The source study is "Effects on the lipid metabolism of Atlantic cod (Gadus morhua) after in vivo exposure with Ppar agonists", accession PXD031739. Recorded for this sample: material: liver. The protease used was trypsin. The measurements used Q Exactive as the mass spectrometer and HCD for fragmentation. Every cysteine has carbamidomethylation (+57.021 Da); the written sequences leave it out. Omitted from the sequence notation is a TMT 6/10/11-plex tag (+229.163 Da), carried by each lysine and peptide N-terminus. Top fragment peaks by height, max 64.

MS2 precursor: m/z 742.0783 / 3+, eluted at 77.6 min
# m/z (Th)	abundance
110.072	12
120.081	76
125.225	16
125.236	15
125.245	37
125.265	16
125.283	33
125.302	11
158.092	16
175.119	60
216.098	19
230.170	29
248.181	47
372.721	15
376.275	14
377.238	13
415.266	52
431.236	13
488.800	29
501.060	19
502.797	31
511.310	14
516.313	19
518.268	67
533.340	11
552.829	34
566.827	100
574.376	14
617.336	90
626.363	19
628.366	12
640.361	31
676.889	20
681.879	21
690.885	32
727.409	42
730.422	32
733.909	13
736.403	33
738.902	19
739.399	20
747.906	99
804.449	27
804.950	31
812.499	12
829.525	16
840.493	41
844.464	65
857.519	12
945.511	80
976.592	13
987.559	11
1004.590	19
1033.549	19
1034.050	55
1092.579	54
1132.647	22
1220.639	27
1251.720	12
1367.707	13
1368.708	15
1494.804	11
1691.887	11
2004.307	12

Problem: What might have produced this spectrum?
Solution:
1. FRPNIFQFTNIVSNAAR 99%

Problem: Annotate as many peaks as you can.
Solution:
175.119 y1
431.236 y4
518.268 y5
617.336 y6
730.422 y7
844.464 y8
945.511 y9
1092.579 y10
1220.639 y11
1367.707 y12
1691.887 y15
377.238 b1
533.340 b2
372.721 b4++
857.519 b5
1004.590 b6
502.797 b6++
1132.647 b7
566.827 b7++
640.361 b8++
690.885 b9++
1494.804 b10
747.906 b10++
804.449 b11++
158.092 y1-NH3
516.313 b2-NH3
727.409 b4-NH3
840.493 b5-NH3
987.559 b6-NH3
681.879 b9-H2O++
738.902 b10-H2O++
739.399 b10-NH3++
829.525 a5
976.592 a6
736.403 precursor-NH3+++
216.098 internal-TN
120.081 F immonium
230.170 whole tag
804.950 b11++ isotope
1368.708 y12 isotope

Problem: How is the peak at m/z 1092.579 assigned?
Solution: The peak at m/z 1092.579 is the ion y10, which here means the last 10 residues (FTNIVSNAAR), charge 1+.